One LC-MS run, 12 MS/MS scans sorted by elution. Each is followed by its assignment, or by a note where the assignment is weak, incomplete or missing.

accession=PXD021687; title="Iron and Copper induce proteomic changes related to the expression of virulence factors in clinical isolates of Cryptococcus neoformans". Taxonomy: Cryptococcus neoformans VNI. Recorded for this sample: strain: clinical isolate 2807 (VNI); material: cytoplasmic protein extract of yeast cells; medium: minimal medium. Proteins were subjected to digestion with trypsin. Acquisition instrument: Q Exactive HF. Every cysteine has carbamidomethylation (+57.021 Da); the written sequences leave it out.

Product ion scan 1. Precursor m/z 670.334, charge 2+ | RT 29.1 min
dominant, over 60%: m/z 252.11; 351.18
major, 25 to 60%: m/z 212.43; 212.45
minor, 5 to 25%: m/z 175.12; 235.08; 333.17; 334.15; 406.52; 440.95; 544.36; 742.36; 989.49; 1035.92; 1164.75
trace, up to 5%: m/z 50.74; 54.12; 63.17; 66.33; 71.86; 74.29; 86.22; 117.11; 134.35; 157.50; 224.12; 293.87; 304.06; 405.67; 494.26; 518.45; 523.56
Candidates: {"NHVPTAETISDR": "90%"}
Monoisotopic mass: 1338.6528 Da; Bond coverage: 3 of 11; Measured neutral mass: 1338.653 Da
Marked peaks: 175.12 = y1, 224.12 = a2, 235.08 = b2-NH3, 252.11 = b2, 333.17 = b3-H2O, 334.15 = b3-NH3, 351.18 = b3, 989.49 = y9

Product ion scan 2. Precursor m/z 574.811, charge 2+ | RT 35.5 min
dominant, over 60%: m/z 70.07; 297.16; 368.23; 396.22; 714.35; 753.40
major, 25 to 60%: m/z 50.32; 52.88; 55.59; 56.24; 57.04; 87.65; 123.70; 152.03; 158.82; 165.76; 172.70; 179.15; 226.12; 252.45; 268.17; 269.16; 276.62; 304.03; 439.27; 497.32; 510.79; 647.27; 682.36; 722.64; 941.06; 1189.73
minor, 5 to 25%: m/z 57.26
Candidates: {"AGPAVADAALHR": "90%"}
Monoisotopic mass: 1147.6098 Da; Bond coverage: 5 of 11; Measured neutral mass: 1147.607 Da
Marked peaks: 70.07 = imm(P), 226.12 = b3, 268.17 = internal PAV, 269.16 = a4, 297.16 = b4, 368.23 = a5, 396.22 = b5, 510.79 = y10²⁺, 682.36 = y6, 753.40 = y7

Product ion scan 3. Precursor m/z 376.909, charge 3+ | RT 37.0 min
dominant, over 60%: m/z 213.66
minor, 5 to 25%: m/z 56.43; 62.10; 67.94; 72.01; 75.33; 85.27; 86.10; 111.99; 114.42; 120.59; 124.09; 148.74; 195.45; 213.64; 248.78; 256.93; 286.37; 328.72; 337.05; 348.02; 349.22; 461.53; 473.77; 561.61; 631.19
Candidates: {"KLLALASKER": "30%", "something else": "70%"}
Measured neutral mass: 1127.705 Da
Marked peaks: 86.10 = imm(L/I), 213.66 = b4²⁺

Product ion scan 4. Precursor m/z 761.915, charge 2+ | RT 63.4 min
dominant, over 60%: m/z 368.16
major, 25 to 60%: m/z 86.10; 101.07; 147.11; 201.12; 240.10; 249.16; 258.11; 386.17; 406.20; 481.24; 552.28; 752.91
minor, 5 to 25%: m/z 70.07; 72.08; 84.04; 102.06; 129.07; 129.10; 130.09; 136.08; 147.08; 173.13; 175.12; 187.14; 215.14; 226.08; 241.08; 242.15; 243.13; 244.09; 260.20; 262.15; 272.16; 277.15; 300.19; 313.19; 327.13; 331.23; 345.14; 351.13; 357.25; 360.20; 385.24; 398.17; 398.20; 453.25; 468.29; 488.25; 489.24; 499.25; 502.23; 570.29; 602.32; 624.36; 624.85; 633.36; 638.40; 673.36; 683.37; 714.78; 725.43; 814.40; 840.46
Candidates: {"EQQLAIDSGIHALK": "99%"}
Monoisotopic mass: 1521.8151 Da; Bond coverage: 11 of 13; Measured neutral mass: 1521.815 Da
Marked peaks: 84.04 = imm(E-H2O), 86.10 = imm(L/I), 101.07 = imm(Q), 102.06 = a1, 129.10 = y1-H2O, 130.09 = y1-NH3, 147.11 = y1, 240.10 = b2-H2O, 241.08 = b2-NH3, 242.15 = internal QL, 258.11 = b2, 260.20 = y2, 313.19 = internal QLA, 331.23 = y3, 368.16 = b3-H2O, 386.17 = b3, 468.29 = y4, 481.24 = b4-H2O, 499.25 = b4, 552.28 = b5-H2O, 570.29 = b5, 624.36 = y12-H2O²⁺, 624.85 = y12-NH3²⁺, 633.36 = y12²⁺, 638.40 = y6, 683.37 = b6, 725.43 = y7, 752.91 = precursor-H2O²⁺, 840.46 = y8

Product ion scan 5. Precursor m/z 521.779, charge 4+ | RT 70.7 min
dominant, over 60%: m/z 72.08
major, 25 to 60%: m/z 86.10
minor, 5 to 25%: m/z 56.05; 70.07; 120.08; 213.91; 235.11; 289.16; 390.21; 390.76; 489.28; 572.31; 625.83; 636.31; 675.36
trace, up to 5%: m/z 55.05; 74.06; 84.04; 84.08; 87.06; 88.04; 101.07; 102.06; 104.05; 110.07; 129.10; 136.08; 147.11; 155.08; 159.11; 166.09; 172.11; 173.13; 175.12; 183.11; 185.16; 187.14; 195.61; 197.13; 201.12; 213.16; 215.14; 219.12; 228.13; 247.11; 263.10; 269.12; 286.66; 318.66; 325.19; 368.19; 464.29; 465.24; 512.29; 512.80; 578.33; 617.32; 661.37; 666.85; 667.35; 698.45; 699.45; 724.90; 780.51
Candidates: {"IVDHIKFEPGNVVM(ox)VTGGR": "99%"}
Monoisotopic mass: 2083.0884 Da; Bond coverage: 10 of 18; Measured neutral mass: 2083.087 Da
Marked peaks: 70.07 = imm(P), 72.08 = imm(V), 74.06 = imm(T), 84.04 = imm(E-H2O), 84.08 = imm(K-NH3), 86.10 = imm(L/I), 87.06 = imm(N), 88.04 = imm(D), 102.06 = imm(E), 104.05 = imm(M), 110.07 = imm(H), 120.08 = imm(F), 155.08 = internal PG, 173.13 = internal VT-CO, 175.12 = y1, 183.11 = internal VT-H2O, 185.16 = a2, 195.61 = y4²⁺, 201.12 = internal VT, 213.16 = b2, 219.12 = internal VM(ox)-CO, 247.11 = internal VM(ox), 269.12 = internal PGN, 286.66 = y6-CH4SO²⁺, 289.16 = y3, 318.66 = y6²⁺, 368.19 = y7²⁺, 390.21 = y4, 465.24 = b4, 489.28 = y5, 572.31 = y6-CH4SO, 578.33 = b5, 617.32 = b11-NH3²⁺, 625.83 = b11²⁺, 636.31 = y6, 666.85 = b12-NH3²⁺, 667.35 = b12-NH3²⁺ iso1, 675.36 = b12²⁺, 724.90 = b13²⁺

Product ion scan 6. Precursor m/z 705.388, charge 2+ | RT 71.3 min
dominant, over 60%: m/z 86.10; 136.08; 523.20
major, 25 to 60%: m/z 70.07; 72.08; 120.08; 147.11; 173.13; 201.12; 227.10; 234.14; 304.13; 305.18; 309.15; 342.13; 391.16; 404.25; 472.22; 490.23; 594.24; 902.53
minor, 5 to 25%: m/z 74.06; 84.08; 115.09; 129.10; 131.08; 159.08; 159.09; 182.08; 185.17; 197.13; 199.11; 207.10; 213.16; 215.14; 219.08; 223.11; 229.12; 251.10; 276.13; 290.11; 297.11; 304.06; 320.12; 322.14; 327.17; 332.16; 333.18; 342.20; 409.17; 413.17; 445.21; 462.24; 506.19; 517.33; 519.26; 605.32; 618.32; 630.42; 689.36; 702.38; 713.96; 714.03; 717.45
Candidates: {"GTYSVGQSLIVASK": "99%"}
Monoisotopic mass: 1408.7562 Da; Bond coverage: 11 of 13; Measured neutral mass: 1408.761 Da
Marked peaks: 72.08 = imm(V), 74.06 = imm(T), 84.08 = imm(K-NH3), 86.10 = imm(L/I), 129.10 = y1-H2O, 131.08 = a2, 136.08 = imm(Y), 147.11 = y1, 159.08 = b2, 173.13 = internal SL-CO, 185.17 = internal IV-CO, 201.12 = internal SL, 213.16 = internal IV, 223.11 = internal YS-CO, 234.14 = y2, 251.10 = internal YS, 304.13 = b3-H2O, 305.18 = y3, 322.14 = b3, 391.16 = b4-H2O, 404.25 = y4, 409.17 = b4, 490.23 = b5-H2O, 517.33 = y5, 630.42 = y6, 717.45 = y7, 902.53 = y9

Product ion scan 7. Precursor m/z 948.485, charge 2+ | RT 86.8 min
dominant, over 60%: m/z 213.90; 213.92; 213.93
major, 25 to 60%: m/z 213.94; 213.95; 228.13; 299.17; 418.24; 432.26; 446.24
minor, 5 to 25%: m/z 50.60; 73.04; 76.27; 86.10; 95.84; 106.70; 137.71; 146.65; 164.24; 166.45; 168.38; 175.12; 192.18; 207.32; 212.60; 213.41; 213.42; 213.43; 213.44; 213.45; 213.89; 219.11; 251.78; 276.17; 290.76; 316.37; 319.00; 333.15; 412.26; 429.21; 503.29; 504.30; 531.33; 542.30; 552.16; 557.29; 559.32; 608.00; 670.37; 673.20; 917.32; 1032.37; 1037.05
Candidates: {"LNAFICSTGTGGTLAGVTR": "90%"}
Monoisotopic mass: 1894.9571 Da; Bond coverage: 8 of 18; Measured neutral mass: 1894.955 Da
Marked peaks: 86.10 = imm(L/I), 175.12 = y1, 228.13 = b2, 276.17 = y2, 299.17 = b3, 333.15 = internal NAF, 418.24 = a4, 429.21 = b4-NH3, 432.26 = y4, 446.24 = b4, 503.29 = y5, 531.33 = a5, 542.30 = b5-NH3, 559.32 = b5

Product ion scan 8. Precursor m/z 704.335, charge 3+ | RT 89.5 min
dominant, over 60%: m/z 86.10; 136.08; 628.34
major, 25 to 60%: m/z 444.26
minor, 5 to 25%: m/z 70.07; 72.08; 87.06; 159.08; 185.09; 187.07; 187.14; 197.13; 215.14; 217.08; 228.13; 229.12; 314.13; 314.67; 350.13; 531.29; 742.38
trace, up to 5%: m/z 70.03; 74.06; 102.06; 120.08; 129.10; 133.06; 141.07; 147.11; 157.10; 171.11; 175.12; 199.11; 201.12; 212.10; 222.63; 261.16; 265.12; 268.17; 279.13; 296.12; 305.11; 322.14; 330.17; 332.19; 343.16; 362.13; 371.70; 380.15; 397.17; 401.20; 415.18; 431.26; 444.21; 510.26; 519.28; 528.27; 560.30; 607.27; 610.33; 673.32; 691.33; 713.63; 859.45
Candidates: {"GEYPTDTIYTDLNPSPATR": "90%"}
Monoisotopic mass: 2109.9855 Da; Bond coverage: 7 of 18; Measured neutral mass: 2109.983 Da
Marked peaks: 70.07 = imm(P), 74.06 = imm(T), 86.10 = imm(L/I), 87.06 = imm(N), 102.06 = imm(E), 136.08 = imm(Y), 157.10 = internal PS-CO, 159.08 = a2, 171.11 = internal PT-CO, 175.12 = y1, 185.09 = internal PS, 187.07 = b2, 199.11 = internal PT, 201.12 = internal DL-CO, 212.10 = internal NP, 217.08 = internal TD, 222.63 = y4²⁺, 228.13 = internal LN, 229.12 = internal DL, 265.12 = internal YT, 296.12 = internal PTD-H2O, 314.13 = internal PTD, 314.67 = y6²⁺, 322.14 = a3, 330.17 = internal DTI, 343.16 = internal DLN, 350.13 = b3, 362.13 = internal YTD-H2O, 371.70 = y7²⁺, 380.15 = internal YTD, 415.18 = internal PTDT, 444.21 = internal TDLN, 444.26 = y4, 528.27 = internal PTDTI, 531.29 = y5, 610.33 = y6-H2O, 628.34 = y6, 691.33 = internal PTDTIY, 742.38 = y7
Looks chimeric with: LTADFDALEVANK (2+), giving 147.11 = y1, 215.14 = b2, 261.16 = y2, 332.19 = y3, 401.20 = b4, 431.26 = y4, 560.30 = y5, 859.45 = y8

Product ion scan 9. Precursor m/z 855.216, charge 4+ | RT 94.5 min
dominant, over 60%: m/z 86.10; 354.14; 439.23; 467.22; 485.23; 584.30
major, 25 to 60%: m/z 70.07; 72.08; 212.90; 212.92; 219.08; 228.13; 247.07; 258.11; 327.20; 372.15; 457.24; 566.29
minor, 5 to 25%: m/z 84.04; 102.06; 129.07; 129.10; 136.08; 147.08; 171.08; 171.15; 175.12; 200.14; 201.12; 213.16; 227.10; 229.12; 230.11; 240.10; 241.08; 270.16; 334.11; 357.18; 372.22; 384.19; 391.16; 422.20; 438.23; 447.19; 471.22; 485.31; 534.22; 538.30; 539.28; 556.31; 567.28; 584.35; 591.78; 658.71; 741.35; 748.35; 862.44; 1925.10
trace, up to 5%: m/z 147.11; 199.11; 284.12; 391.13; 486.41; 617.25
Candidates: {"EQNIVPEGYSTLIPLTSRPGGPVDKPVNQIAK": "60%", "something else": "40%"}
Measured neutral mass: 3416.835 Da
Marked peaks: 70.07 = imm(P), 72.08 = imm(V), 84.04 = imm(E-H2O), 86.10 = imm(L/I), 102.06 = a1, 129.10 = y1-H2O, 136.08 = imm(Y), 147.11 = y1, 199.11 = internal PE-CO, 200.14 = y2-H2O, 201.12 = y2-NH3, 213.16 = internal IV, 227.10 = internal PE, 228.13 = internal NI, 230.11 = a2, 240.10 = b2-H2O, 241.08 = b2-NH3, 258.11 = b2, 284.12 = internal PEG, 327.20 = internal NIV, 354.14 = b3-H2O, 372.15 = b3, 439.23 = internal PVNQ, 447.19 = internal PEGY, 457.24 = a4, 467.22 = b4-H2O, 485.23 = b4, 534.22 = internal PEGYS, 556.31 = y5-NH3, 566.29 = b5-H2O, 567.28 = b5-NH3, 584.30 = b5, 658.71 = y19³⁺

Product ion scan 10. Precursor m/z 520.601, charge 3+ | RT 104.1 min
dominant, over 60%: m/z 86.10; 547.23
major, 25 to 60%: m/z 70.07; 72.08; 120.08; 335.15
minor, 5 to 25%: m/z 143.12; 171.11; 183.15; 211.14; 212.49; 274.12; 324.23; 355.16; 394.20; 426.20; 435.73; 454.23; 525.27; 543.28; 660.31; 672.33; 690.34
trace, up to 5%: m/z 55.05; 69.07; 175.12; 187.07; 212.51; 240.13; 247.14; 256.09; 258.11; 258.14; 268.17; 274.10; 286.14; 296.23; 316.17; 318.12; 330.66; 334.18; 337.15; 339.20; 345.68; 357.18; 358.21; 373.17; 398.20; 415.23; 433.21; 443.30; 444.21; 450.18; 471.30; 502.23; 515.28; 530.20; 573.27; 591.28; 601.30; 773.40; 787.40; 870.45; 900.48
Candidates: {"VADASVFPLIPDCR": "99%"}
Monoisotopic mass: 1558.7814 Da; Bond coverage: 12 of 13; Measured neutral mass: 1558.781 Da
Marked peaks: 70.07 = imm(P), 72.08 = imm(V), 86.10 = imm(L/I), 120.08 = imm(F), 143.12 = a2, 171.11 = b2, 175.12 = y1, 183.15 = internal PL-CO, 187.07 = internal AD, 211.14 = internal PL, 247.14 = internal VF, 256.09 = internal DAS-H2O, 258.11 = internal ADA, 258.14 = a3, 274.10 = internal DAS, 274.12 = y4²⁺, 286.14 = b3, 316.17 = internal SVF-H2O, 318.12 = y2-NH3, 324.23 = internal PLI, 330.66 = y5²⁺, 334.18 = internal SVF, 335.15 = y2, 357.18 = b4, 358.21 = internal FPL, 373.17 = internal DASV, 426.20 = b5-H2O, 435.73 = y7²⁺, 444.21 = b5, 450.18 = y3, 471.30 = internal FPLI, 515.28 = a6, 525.27 = b6-H2O, 530.20 = y4-NH3, 543.28 = b6, 547.23 = y4, 660.31 = y5, 672.33 = b7-H2O, 690.34 = b7, 773.40 = y6, 787.40 = b8, 870.45 = y7, 900.48 = b9

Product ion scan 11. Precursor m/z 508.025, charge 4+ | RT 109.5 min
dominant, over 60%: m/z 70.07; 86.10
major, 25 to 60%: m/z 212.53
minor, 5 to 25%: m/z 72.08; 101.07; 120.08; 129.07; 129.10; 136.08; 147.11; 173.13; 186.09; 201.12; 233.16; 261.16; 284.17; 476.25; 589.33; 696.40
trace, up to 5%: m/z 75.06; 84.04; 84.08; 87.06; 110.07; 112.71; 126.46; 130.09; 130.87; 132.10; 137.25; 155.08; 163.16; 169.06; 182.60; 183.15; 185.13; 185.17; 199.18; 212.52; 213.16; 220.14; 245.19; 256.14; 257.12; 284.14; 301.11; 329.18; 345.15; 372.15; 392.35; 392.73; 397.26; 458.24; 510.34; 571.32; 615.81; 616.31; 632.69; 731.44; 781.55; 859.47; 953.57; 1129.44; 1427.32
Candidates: {"FIISAGPLAGQDYADILHK": "99%"}
Monoisotopic mass: 2028.0680 Da; Bond coverage: 9 of 18; Measured neutral mass: 2028.071 Da
Marked peaks: 70.07 = imm(P), 84.04 = imm(Q-NH3), 84.08 = imm(K-NH3), 86.10 = imm(L/I), 101.07 = imm(Q), 110.07 = imm(H), 120.08 = imm(F), 129.07 = internal AG, 129.10 = y1-H2O, 130.09 = y1-NH3, 136.08 = imm(Y), 147.11 = y1, 155.08 = internal GP, 173.13 = internal IS-CO, 185.13 = internal LA, 186.09 = internal GQ, 201.12 = internal IS, 233.16 = a2, 257.12 = internal AGQ, 261.16 = b2, 284.17 = y2, 301.11 = internal GQD, 329.18 = internal ISAG, 372.15 = internal AGQD, 397.26 = y3, 510.34 = y4, 571.32 = b6-H2O, 589.33 = b6, 615.81 = y11²⁺, 616.31 = y11²⁺ iso1, 696.40 = y6, 859.47 = y7

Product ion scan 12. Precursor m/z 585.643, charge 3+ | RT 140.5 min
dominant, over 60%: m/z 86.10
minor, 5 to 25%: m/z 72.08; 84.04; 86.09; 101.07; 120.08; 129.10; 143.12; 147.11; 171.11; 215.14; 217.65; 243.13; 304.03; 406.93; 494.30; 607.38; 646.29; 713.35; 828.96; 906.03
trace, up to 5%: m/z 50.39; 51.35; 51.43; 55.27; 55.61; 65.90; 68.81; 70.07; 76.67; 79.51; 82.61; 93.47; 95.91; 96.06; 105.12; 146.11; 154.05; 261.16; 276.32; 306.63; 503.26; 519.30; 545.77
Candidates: {"IEAMNSLQNFIFSLK": "90%"}
Monoisotopic mass: 1753.9073 Da; Bond coverage: 5 of 14; Measured neutral mass: 1753.907 Da
Marked peaks: 84.04 = imm(E-H2O), 86.10 = imm(L/I), 101.07 = imm(Q), 120.08 = imm(F), 129.10 = y1-H2O, 147.11 = y1, 215.14 = a2, 243.13 = b2, 494.30 = y4, 503.26 = internal LQNF, 607.38 = y5, 646.29 = b6